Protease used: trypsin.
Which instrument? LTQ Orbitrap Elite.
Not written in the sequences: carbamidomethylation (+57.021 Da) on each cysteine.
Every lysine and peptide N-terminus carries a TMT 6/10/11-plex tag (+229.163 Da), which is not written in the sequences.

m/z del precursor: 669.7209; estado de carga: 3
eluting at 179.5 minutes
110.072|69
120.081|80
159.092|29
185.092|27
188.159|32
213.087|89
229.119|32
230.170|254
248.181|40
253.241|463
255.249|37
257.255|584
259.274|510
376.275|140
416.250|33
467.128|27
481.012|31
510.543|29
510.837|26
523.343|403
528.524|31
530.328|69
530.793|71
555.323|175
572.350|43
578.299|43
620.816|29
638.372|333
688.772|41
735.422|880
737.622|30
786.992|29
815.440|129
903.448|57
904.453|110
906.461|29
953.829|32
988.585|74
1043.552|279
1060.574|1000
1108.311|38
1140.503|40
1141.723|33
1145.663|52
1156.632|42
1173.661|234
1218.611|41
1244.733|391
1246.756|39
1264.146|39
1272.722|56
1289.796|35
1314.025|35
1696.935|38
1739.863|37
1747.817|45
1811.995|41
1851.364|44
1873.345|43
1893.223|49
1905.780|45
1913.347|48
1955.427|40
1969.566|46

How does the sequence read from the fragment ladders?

The precursor has m/z 669.7209 and charge 3+, which gives a neutral mass of 2006.141 Da.

y ladder from the C-terminus, baseline water + proton = 19.018:
y1 376.275: +357.257 = K(+229.16)
y2 523.343: +147.068 = F
y3 638.372: +115.029 = D
y4 735.422: +97.050 = P
Remaining mass between the last y ion and MH+: 1271.73 = a stretch that the mass alone does not identify

Starting from a proton (1.007), the b series reads from the N-terminus:
b1 416.250: +415.243 = W with the terminal +229.16
b2 572.350: +156.100 = R
b? 1060.574: +488.224 = a stretch that the mass alone does not identify
b? 1173.661: +113.087 = L/I
b? 1272.722: +99.061 = V

That gives WR(488.224 Da)LVPDFK; these steps do not settle the rest. Each L may be isoleucine.

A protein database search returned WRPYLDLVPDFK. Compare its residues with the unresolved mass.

488.224 Da is PYLD, whose residues add up to 488.227.
Peptide mass: 2006.140 Da (calculated).

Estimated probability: 99%
Fragment assignments: 120.081 [imm F]; 159.092 [imm W]; 185.092 [int(PD-CO)]; 213.087 [int(PD)]; 229.119 [int(LD)]; 230.170 [intact tag]; 376.275 [y1]; 416.250 [b1]; 523.343 [y2]; 530.793 [b6++]; 555.323 [b2-NH3]; 572.350 [b2]; 638.372 [y3]; 735.422 [y4]; 815.440 [b4-NH3]; 1043.552 [b6-NH3]; 1060.574 [b6]; 1145.663 [a7]; 1156.632 [b7-NH3]; 1173.661 [b7]; 1244.733 [a8]; 1272.722 [b8]